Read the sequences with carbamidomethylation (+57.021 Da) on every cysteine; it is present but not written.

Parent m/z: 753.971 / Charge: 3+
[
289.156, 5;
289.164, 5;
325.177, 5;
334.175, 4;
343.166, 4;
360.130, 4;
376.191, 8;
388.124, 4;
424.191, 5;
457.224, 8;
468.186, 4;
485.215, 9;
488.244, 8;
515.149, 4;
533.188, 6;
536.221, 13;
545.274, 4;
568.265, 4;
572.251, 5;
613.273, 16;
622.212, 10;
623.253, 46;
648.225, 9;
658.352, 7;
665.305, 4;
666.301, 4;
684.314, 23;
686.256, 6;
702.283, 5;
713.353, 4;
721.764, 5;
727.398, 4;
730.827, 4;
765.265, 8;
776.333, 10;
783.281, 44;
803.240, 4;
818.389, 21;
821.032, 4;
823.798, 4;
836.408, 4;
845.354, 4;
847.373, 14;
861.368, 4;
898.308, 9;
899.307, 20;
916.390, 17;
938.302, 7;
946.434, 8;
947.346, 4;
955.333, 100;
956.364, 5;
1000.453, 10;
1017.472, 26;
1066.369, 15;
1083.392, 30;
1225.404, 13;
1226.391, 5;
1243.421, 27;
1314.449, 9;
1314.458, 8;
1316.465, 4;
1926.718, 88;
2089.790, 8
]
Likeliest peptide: AVYPNLCQACQGDCSCSNR, probability 99%
Modified residues: only the fixed ones
Chemical formula: C87H138N30O33S4
Theoretical neutral mass: 2258.8925 Da
Share of listed intensity explained: 74%
Backbone bonds with an ion: 15 of 18
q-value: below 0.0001
From protein: Serotransferrin (LOC113115492, A0A6P6R004)
Residues: 173-191
Observed mass: 2258.891 Da
Order not fixed by the main ion series: A1-V2, P4-N5, N18-R19
Annotation: 289.164 [y2] | 334.175 [b3] | 360.130 [int. CQA] | 376.191 [y3] | 485.215 [int. PNLC] | 533.188 [y9-H2O(2+)] | 536.221 [y4] | 545.274 [b5] | 613.273 [int. PNLCQ] | 622.212 [y10(2+)] | 623.253 [y5] | 658.352 [b6] | 684.314 [int. PNLCQA] | 721.764 [y12(2+)] | 765.265 [y6-H2O] | 783.281 [y6] | 818.389 [b7] | 898.308 [y7] | 938.302 [y8-NH3] | 946.434 [b8] | 955.333 [y8] | 1000.453 [b9-NH3] | 1017.472 [b9] | 1066.369 [y9-NH3] | 1083.392 [y9] | 1225.404 [y10-H2O] | 1226.391 [y10-NH3] | 1243.421 [y10] | 1314.458 [y11] | 1926.718 [y16] | 2089.790 [y17]

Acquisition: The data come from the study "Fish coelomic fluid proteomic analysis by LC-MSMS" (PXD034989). Proteolysis was carried out with trypsin. Spectra were acquired on timsTOF Pro.